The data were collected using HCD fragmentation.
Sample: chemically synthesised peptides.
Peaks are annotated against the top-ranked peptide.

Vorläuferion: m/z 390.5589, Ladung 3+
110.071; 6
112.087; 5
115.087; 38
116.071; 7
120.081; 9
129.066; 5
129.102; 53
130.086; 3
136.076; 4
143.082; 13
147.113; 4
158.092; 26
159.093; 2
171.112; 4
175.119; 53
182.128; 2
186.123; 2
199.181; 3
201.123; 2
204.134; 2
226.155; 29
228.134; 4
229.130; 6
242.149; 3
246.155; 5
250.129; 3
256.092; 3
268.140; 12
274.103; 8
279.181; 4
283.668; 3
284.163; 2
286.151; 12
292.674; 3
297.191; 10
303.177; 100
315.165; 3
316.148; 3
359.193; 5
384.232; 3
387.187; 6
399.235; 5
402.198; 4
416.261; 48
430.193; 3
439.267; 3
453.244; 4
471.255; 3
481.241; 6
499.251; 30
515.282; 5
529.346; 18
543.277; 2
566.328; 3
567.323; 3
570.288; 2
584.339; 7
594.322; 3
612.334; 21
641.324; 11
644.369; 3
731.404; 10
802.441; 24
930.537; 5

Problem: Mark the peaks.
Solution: y1 (175.119) | y2 (246.155) | y3 (303.177) | y4 (416.261) | y5 (529.346) | y6 (644.369) | y7 (731.404) | y8 (802.441) | y9 (930.537) | b2 (143.082) | b5 (439.267) | b7 (641.324) | y1-17 (158.092) | y2-17 (229.130) | y3-17 (286.151) | y4-17 (399.235) | a2 (115.087) | int(GA) (129.066) | int(LG) (171.112) | int(PK) (226.155) | int(LGA) (242.149) | int(ASD-18) (256.092) | int(ASD) (274.103) | int(APK) (297.191) | int(SDL) (316.148) | int(ASDL) (387.187) | int(KASD) (402.198) | int(PKASD) (499.251) | int(PKASDL) (612.334) | imm(R-17) (112.087)

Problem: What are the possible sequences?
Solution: AAPKASDLLGAR, near certain

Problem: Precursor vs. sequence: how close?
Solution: Theoretical m/z = 390.5594, thus error = -1.3 ppm.